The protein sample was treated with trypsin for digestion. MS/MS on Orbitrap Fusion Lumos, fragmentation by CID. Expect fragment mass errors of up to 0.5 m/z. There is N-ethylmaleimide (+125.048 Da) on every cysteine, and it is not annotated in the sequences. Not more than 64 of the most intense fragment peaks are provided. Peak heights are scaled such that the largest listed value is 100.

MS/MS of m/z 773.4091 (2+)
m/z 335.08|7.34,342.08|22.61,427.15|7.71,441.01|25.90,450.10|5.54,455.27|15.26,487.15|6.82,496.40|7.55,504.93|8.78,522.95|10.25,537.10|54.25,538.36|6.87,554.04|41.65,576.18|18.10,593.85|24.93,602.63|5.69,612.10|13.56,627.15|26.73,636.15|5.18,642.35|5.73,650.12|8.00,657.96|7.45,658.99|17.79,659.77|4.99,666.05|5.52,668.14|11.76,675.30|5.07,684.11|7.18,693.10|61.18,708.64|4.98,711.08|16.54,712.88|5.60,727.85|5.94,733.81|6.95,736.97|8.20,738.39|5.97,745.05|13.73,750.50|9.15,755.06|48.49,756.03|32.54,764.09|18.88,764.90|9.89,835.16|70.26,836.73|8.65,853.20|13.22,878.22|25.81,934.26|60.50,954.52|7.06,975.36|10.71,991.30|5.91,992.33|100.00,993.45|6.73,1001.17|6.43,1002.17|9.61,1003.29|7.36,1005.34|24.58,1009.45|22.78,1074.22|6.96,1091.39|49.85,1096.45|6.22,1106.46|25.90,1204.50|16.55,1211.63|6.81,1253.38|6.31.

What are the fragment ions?
mz,ion
335.08,y3 +STK
450.10,y4 +D
537.10,y5 +S
636.15,y6 +V
693.10,y7 +G
878.22,y9 +NA
992.33,y10 +N
1091.39,y11 +V
1204.50,y12 +L
602.63,y12(2+)
342.08,b3 +IDI
455.27,b4 +L
554.04,b5 +V
668.14,b6 +N
853.20,b8 +NA
1009.45,b10 +GV
1096.45,b11 +S
1211.63,b12 +D
675.30,y7-18
975.36,y10-17
593.85,y12-18(2+)
427.15,a4
993.45,y10 13C

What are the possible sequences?
IDILVNNAGVSDSTK, secure

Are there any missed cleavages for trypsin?
Missed sites: 0.

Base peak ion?
The signal at m/z 992.33 is annotated y10: the last 10 residues (NNAGVSDSTK), charge 1+.

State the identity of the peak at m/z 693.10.
m/z 693.10 is y7: the last 7 residues (GVSDSTK), charge 1+.

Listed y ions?
y3, y4, y5, y6, y7, y9, y10, y11 and y12.